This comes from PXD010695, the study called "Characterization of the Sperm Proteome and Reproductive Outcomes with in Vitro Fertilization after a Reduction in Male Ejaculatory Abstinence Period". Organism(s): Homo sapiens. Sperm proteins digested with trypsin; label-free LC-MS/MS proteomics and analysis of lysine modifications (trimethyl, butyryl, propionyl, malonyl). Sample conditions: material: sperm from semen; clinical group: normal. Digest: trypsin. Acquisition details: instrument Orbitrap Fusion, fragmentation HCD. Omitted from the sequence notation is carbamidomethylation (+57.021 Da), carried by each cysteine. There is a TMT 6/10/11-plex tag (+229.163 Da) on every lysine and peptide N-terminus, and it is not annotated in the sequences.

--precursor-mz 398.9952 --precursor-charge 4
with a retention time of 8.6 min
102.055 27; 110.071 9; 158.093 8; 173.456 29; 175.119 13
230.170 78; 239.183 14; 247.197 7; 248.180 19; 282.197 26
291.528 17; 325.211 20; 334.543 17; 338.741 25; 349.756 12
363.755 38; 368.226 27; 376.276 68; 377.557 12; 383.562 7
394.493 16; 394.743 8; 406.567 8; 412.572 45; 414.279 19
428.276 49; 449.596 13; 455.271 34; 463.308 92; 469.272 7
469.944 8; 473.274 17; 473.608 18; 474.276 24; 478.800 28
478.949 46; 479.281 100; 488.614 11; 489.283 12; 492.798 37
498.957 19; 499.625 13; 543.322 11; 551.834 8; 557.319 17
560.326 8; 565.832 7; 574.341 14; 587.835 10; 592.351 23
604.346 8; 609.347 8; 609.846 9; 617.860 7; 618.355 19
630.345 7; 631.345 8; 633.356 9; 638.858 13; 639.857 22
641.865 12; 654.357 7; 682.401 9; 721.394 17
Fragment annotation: 102.055 imm E, 230.170 tag ion, 291.528 b3^3, 334.543 b4^3, 363.755 b2-NH3^2, 376.276 y1, 377.557 b5^3, 394.493 parent-H2O^4, 394.743 parent-H2O^4 isotope, 406.567 b6^3, 428.276 b3-NH3^2, 463.308 y2, 492.798 b4-NH3^2, 557.319 b5-NH3^2, 565.832 b5^2, 574.341 y3-H2O, 592.351 y3, 604.346 y6^2, 609.347 b6^2, 609.846 b6^2 isotope, 721.394 y4
Candidates, best first: {"RKEEESK": "secure"}
Modified residues: only the fixed ones
Theoretical neutral mass: 1591.9502 Da
Precursor error: +0.9 ppm
Intensity explained: 42%
Cleavages seen: 5 of 6
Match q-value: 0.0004
Taxon: Homo sapiens